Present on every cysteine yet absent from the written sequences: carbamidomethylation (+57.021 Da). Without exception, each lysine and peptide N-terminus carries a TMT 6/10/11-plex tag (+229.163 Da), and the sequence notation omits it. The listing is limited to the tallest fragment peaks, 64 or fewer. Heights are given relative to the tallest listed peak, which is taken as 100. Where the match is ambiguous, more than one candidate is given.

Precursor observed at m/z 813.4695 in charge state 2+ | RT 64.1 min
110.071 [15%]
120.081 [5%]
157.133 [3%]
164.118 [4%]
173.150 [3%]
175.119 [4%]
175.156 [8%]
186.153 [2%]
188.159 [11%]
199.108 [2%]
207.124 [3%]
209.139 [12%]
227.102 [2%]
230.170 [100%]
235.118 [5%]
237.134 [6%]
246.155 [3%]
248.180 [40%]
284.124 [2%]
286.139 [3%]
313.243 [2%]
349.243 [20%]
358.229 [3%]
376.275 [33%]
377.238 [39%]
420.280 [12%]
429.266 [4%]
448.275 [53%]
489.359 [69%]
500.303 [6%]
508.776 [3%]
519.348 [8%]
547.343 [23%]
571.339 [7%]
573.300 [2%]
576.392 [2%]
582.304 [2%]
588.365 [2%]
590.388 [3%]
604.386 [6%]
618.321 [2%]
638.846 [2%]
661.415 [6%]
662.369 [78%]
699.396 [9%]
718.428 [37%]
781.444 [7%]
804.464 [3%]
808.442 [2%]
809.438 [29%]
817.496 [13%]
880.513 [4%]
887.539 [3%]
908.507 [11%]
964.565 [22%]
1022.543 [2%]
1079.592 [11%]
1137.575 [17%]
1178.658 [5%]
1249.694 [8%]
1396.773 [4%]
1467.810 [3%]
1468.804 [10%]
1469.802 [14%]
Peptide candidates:
1. FAVDFVGGDLK, probability 99%
PTMs: only the fixed ones
Theoretical neutral mass: 1624.9230 Da
Backbone bonds with an ion: 9 of 10
Precursor neutral mass: 1624.924 Da
Ion assignments: 120.081 immonium F; 230.170 cleaved tag; 286.139 internal-AVD; 349.243 a1; 376.275 y1; 377.238 b1; 420.280 a2; 448.275 b2; 489.359 y2; 519.348 a3; 547.343 b3; 604.386 y3; 662.369 b4; 718.428 y5; 781.444 a5; 804.464 prec-18^2+; 809.438 b5; 817.496 y6; 880.513 a6; 908.507 b6; 964.565 y7; 1022.543 b8; 1079.592 y8; 1137.575 b9; 1178.658 y9; 1249.694 y10

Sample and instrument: Protease for the digest: trypsin.